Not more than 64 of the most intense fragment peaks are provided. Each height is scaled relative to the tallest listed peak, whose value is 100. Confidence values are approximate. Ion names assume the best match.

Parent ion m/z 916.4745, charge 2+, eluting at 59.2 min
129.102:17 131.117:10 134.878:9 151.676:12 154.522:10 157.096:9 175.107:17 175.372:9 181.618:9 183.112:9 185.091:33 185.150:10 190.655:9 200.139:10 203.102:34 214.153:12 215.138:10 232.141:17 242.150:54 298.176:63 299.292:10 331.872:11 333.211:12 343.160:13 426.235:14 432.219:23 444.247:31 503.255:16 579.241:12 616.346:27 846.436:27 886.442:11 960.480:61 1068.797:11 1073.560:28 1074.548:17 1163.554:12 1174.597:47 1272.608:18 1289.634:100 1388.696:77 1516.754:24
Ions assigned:
y(3) +AE(+57.02)R	432.219
y(4) +A	503.255
y(5) +L	616.346
y(7) +TE	846.436
y(8) +N	960.480
y(9) +L	1073.560
y(10) +T	1174.597
y(11) +D	1289.634
y(12) +V	1388.696
y(13) +Q	1516.754
b(2) +TT	203.102
b(4) +LQ	444.247
y(11)-17	1272.608
b(2)-18	185.091
b(3)-18	298.176
b(4)-18	426.235
a(2)	175.107
LQ-28 internal	214.153
TL internal	215.138
LQ internal	242.150
QVD internal	343.160
ID: TTLQVDTLNTELAAE(+57.02)R - 30%
Measured neutral mass: 1830.934 Da

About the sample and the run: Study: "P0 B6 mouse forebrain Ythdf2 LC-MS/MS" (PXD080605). The sample originates from Mus musculus. Sample details: strain: C57BL/6; material: forebrain; time: postnatal day 0; genotype: Mettl14 conditional knockout (Nestin-Cre); treatment: Ythdf2 antibody pull-down; extract: co-immunoprecipitation, in-gel digest. The protease here was trypsin. Tandem mass spectra were obtained on Q Exactive Plus by means of HCD fragmentation.